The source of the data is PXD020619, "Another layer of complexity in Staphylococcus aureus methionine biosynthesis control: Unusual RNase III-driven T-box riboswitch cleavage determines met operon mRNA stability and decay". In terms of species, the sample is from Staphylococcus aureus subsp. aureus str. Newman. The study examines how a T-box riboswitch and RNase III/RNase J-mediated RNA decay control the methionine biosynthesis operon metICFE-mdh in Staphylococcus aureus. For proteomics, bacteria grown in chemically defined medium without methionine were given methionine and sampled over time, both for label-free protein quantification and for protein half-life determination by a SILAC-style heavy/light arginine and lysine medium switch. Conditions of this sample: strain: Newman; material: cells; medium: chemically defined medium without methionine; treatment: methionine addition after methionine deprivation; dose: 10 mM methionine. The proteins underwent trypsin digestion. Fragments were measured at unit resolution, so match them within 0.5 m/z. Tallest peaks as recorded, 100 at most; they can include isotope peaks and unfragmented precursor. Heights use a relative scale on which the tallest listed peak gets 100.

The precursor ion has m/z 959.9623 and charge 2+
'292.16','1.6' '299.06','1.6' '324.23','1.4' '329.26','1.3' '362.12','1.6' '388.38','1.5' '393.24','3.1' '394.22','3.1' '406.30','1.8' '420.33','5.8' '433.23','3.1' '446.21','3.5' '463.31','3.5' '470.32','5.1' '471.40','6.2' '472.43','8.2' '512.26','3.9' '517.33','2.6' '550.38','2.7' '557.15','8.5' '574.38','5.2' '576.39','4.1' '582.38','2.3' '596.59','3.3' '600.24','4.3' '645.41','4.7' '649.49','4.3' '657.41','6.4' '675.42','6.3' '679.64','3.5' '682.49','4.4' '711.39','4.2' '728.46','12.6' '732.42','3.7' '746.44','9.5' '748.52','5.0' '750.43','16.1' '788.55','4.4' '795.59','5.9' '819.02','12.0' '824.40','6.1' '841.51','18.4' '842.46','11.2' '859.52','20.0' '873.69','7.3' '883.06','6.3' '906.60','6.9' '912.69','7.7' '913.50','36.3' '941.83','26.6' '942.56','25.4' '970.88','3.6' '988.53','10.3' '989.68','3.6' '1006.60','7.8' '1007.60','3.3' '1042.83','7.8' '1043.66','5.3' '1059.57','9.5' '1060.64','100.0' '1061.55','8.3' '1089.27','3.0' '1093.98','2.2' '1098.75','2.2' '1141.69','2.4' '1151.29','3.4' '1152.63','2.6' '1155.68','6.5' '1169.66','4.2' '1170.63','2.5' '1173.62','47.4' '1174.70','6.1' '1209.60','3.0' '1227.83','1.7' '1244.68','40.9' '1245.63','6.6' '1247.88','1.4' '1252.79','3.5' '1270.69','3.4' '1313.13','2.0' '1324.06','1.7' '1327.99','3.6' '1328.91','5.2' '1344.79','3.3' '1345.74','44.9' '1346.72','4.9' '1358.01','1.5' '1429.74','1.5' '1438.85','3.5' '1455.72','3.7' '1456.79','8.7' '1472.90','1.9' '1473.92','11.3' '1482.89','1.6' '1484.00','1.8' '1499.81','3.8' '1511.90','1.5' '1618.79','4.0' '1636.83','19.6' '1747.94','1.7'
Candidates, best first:
1. GPQYQTAIFYTNDHQK[Label:13C(6)15N(2)] (confidence 0.99)
Elemental formula: C80[13C]6H123N21[15N]2O27
Error: -0.0 ppm
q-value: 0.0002
Order not shown by the fragments: G1-Y4, N12-D13, H14-K16
Ion assignments: 420.33 [y3] | 446.21 [b4] | 517.33 [y4-H2O] | 574.38 [b5] | 649.49 [y5] | 657.41 [b6-H2O] | 675.42 [b6] | 728.46 [b7-H2O] | 732.42 [y6-H2O] | 746.44 [b7] | 750.43 [y6] | 819.02 [y13(2+) or b14(2+)] | 841.51 [b8-H2O] | 859.52 [b8] | 913.50 [y7] | 988.53 [b9-H2O] | 1006.60 [b9] | 1007.60 [b9 M+1] | 1060.64 [y8] | 1061.55 [y8 M+1] | 1152.63 [b10-NH3] | 1155.68 [y9-H2O] | 1169.66 [b10] | 1170.63 [b10 M+1] | 1173.62 [y9] | 1174.70 [y9 M+1] | 1244.68 [y10] | 1245.63 [y10 M+1] | 1252.79 [b11-H2O] | 1270.69 [b11] | 1345.74 [y11] | 1346.72 [y11 M+1] | 1455.72 [y12-H2O] | 1456.79 [y12-NH3] | 1473.92 [y12] | 1499.81 [b13] | 1636.83 [y13 or b14]